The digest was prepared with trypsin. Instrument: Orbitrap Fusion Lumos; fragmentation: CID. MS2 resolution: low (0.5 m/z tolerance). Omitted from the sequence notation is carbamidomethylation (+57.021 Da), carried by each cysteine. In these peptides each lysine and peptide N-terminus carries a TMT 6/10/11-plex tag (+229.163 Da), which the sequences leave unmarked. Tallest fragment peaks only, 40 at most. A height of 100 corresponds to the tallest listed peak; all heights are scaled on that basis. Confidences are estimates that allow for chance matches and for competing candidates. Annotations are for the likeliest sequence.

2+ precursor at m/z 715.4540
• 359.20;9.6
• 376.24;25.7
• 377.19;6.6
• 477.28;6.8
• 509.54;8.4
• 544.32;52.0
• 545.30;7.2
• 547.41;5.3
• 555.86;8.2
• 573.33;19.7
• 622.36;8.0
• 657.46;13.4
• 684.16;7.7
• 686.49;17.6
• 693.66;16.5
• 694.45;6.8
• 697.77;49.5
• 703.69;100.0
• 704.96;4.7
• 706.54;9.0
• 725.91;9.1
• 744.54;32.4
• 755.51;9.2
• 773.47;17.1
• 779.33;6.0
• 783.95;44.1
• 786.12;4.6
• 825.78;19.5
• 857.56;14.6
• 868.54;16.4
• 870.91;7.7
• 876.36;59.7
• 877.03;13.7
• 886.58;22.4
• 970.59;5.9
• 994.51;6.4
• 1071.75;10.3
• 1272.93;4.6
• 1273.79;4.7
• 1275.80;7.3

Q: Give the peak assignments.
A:
m/z 359.20: b_1
m/z 376.24: y_1
m/z 377.19: y_1 M+1
m/z 544.32: y_3
m/z 573.33: b_3
m/z 657.46: y_4
m/z 686.49: b_4
m/z 706.54: precursor-H2O++
m/z 744.54: y_5
m/z 755.51: b_5-H2O
m/z 773.47: b_5
m/z 857.56: y_6
m/z 868.54: b_6-H2O
m/z 886.58: b_6
m/z 970.59: y_7
m/z 1071.75: y_8

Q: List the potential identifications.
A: {"ETLLSLPAK": "secure, 99%"}